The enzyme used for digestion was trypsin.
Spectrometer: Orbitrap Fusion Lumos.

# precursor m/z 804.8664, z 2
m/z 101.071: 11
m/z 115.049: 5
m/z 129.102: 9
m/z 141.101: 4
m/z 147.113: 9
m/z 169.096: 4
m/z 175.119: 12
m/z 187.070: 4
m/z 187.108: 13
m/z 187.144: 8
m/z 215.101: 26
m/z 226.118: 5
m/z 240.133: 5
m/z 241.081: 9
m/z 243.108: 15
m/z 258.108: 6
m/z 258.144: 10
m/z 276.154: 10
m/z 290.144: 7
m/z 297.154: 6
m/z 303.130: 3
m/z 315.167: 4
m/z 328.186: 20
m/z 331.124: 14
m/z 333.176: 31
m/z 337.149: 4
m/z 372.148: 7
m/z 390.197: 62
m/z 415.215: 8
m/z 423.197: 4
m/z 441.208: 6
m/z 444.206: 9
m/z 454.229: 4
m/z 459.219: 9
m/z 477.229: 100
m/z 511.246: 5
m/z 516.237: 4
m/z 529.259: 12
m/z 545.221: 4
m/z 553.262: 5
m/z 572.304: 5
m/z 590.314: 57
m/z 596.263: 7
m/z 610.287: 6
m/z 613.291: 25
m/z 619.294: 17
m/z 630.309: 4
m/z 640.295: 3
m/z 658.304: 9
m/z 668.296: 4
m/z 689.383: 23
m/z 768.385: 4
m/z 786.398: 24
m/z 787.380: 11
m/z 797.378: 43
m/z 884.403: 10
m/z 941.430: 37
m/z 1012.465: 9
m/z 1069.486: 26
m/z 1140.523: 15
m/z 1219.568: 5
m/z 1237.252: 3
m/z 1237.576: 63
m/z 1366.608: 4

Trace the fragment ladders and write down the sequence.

The neutral mass calculated from the precursor m/z 804.8664 and charge 2+ is 1607.718 Da.

With water plus a proton (19.018) as the starting point, the y ladder from the C-terminus reads:
y1 175.119: +156.101 = R
y2 290.144: +115.025 = D
y4 516.237: +226.093 = a gap that could be E + P
y5 613.291: +97.054 = P
y7 797.378: +184.087 = a gap that could be P + S
y8 884.403: +87.025 = S
y9 941.430: +57.027 = G
y10 1012.465: +71.035 = A
y11 1069.486: +57.021 = G
y12 1140.523: +71.037 = A
y13 1237.576: +97.053 = P
y14 1366.608: +129.032 = E
Gap from the last y ion to MH+: 242.12 = a gap that could be E + L/I, or N + Q

b series from the N-terminal end, starting value H+ (1.007):
b(n) 115.049: +114.042 = a mass that would fit N, or G + G
b(n) 243.108: +128.059 = Q
b(n) 372.148: +129.040 = E
b(n) 668.296: +296.148 = a gap (residues unknown)

Combined: <gap 114.042>QEPAGAGS<gap 184.087>P<gap 226.093>DR. These steps give only the mass of each gap.

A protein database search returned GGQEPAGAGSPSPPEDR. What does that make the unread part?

GG accounts for the 114.042 gap (calc. 114.043).
PS accounts for the 184.087 gap (calc. 184.085).
PE accounts for the 226.093 gap (calc. 226.095).
Total: 1607.718 Da calculated, 1607.718 Da from the precursor.

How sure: 99%
Ion assignments:
m/z 101.071: immonium Q
m/z 115.049: b2
m/z 175.119: y1
m/z 226.118: int(PAG)
m/z 243.108: b3
m/z 290.144: y2
m/z 297.154: int(PAGA)
m/z 372.148: b4
m/z 441.208: int(PAGAGS)
m/z 516.237: y4
m/z 596.263: y5-NH3
m/z 610.287: y13-H2O 2+
m/z 613.291: y5
m/z 619.294: y13 2+
m/z 668.296: b8
m/z 797.378: y7
m/z 884.403: y8
m/z 941.430: y9
m/z 1012.465: y10
m/z 1069.486: y11
m/z 1140.523: y12
m/z 1219.568: y13-H2O
m/z 1237.576: y13
m/z 1366.608: y14